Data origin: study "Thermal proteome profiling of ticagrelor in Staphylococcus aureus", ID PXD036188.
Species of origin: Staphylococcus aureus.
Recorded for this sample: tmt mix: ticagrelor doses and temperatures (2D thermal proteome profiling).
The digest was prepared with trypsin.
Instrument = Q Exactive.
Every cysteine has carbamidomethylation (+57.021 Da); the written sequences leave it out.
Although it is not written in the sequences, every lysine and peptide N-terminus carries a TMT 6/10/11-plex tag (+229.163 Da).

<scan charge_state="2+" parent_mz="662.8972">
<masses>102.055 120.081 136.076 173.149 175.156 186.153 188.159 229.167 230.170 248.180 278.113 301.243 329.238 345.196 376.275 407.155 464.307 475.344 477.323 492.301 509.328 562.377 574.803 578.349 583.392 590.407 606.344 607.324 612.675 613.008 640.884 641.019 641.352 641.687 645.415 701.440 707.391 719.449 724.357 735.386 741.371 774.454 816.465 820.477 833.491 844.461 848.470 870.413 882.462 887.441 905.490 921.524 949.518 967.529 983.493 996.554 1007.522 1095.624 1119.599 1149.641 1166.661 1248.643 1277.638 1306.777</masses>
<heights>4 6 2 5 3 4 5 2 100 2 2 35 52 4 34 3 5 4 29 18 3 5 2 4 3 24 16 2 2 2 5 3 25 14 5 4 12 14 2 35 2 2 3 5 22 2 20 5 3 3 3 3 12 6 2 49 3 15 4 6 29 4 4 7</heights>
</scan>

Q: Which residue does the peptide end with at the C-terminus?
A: K (lysine).

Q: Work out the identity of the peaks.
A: [(376.28, "y1 +K"), (477.32, "y2 +T"), (590.41, "y3 +L"), (719.45, "y4 +E"), (833.49, "y5 +N"), (996.55, "y6 +Y"), (329.24, "b1 +V"), (492.30, "b2 +Y"), (606.34, "b3 +N"), (735.39, "b4 +E"), (848.47, "b5 +L"), (949.52, "b6 +T"), (701.44, "y4-H2O"), (816.47, "y5-NH3"), (301.24, "a1"), (464.31, "a2"), (578.35, "a3"), (707.39, "a4"), (820.48, "a5"), (921.52, "a6"), (278.11, "internal-YN"), (407.16, "internal-YNE"), (102.06, "immonium E"), (136.08, "immonium Y"), (230.17, "cleaved tag")]

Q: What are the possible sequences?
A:
1) VYNELTK (near certain)

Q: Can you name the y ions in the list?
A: y1, y2, y3, y4, y5 and y6.

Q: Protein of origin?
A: UPF0457 protein SAV2173 (SAV2173, Q931G8), residues 80 to 86.

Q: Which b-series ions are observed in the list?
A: b1, b2, b3, b4, b5 and b6.

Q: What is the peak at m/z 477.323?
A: m/z: 477.323 | Ion: y2 | Description: the last 2 residues (TK), charge 1+